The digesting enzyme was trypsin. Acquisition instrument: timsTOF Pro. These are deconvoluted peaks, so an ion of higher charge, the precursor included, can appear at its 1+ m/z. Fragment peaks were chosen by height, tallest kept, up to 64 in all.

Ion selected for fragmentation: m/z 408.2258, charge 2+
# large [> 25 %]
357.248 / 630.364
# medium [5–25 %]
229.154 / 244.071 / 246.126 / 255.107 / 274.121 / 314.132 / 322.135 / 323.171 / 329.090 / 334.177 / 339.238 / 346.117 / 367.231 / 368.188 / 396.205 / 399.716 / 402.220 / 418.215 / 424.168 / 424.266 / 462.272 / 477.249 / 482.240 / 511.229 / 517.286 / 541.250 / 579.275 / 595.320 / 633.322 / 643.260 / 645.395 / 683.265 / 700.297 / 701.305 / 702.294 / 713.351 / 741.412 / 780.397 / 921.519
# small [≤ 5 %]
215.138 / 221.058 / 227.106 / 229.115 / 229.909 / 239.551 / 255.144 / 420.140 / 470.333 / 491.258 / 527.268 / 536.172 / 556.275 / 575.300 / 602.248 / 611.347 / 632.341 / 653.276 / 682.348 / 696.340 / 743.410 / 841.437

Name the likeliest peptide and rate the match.
GQC[Carbamidomethyl]IKPL, fairly high, 95%

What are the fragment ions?
y2 +PL (229.154) | y3 +K (357.248) | y4 +I (470.333) | y5 +C[Carbamidomethyl] (630.364) | b3 +GQC[Carbamidomethyl] (346.117) | y3-H2O (339.238) | b3-NH3 (329.090) | prec-NH3^2 (399.716)

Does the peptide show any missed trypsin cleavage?
Missed sites: 0.

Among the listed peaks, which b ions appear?
b3.

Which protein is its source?
Fibrillin-1 (FBN1, P35555), residues 668 to 674.

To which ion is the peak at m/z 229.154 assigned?
What appears at m/z 229.154 is y2, namely the last 2 residues (PL), charge 1+.